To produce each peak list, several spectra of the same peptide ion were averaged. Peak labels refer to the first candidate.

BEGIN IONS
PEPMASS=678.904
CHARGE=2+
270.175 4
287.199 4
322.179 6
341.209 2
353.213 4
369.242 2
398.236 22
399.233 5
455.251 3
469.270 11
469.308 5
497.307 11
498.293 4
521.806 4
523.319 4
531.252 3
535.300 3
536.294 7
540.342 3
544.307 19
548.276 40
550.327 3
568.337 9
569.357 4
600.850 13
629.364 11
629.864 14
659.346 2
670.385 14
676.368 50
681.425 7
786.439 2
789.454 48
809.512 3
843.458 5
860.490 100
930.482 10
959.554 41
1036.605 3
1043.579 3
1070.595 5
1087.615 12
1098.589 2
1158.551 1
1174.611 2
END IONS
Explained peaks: [(322.179, "y2"), (548.276, "y4"), (676.368, "y5"), (789.454, "y6"), (860.490, "y7"), (959.554, "y8"), (1087.615, "y9"), (544.307, "y9++"), (600.850, "y10++"), (629.364, "y11++"), (270.175, "b3"), (398.236, "b4"), (497.307, "b5"), (568.337, "b6"), (681.425, "b7"), (809.512, "b8"), (531.252, "y4-NH3"), (659.346, "y5-NH3"), (843.458, "y7-NH3"), (1070.595, "y9-NH3"), (535.300, "y9-H2O++"), (550.327, "b6-H2O"), (469.308, "a5"), (540.342, "a6"), (670.385, "p-NH3++"), (341.209, "int IQV"), (399.233, "b4 isotope"), (629.864, "y11++ isotope")]
Assignment: VGIQVAIKPEFR
Est. probability: 99%
Modifications: none | Theoretical neutral mass: 1355.7925 Da | Order not shown by the fragments: P9-E10, F11-R12

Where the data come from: In terms of species, the sample is from Zea mays. Fragmented by CID.